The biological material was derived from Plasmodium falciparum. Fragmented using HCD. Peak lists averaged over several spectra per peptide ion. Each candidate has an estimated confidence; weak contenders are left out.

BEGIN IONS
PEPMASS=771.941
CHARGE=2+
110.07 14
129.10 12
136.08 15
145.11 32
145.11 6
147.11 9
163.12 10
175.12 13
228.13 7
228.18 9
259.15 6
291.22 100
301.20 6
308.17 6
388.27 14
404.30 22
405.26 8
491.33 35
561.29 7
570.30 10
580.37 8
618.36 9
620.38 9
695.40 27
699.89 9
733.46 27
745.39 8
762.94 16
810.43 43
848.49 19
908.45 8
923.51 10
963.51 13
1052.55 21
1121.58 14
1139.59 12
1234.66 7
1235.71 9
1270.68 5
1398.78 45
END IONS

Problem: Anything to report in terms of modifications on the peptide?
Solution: Affirmative: an iTRAQ 4-plex tag on the N-terminus, an iTRAQ 4-plex tag on K2 and an iTRAQ 4-plex tag on K9.

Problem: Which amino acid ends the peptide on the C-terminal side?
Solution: K, that is, lysine.

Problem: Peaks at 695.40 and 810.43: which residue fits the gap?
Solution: The interval measures 115.03 and matches aspartate (D), residue mass 115.03.

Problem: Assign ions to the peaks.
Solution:
- 291.22: y1
- 404.30: y2
- 491.33: y3
- 620.38: y4
- 733.46: y5
- 848.49: y6
- 963.51: y7
- 1235.71: y8
- 618.36: y8^2
- 308.17: b1
- 580.37: b2
- 695.40: b3
- 810.43: b4
- 923.51: b5
- 1052.55: b6
- 1139.59: b7
- 570.30: b7^2
- 1121.58: b7-18
- 561.29: b7-18^2
- 1234.66: b8-18
- 762.94: precursor-18^2
- 136.08: immonium Y
- 145.11: tag ion

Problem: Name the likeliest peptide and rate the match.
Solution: [iTRAQ4plex]-YK[iTRAQ4plex]DDLESIK[iTRAQ4plex]
Match probability: 0.99

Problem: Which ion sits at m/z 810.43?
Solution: The ion b4 gives the peak at m/z 810.43; it corresponds to the first 4 residues (YKDD), charge 1+.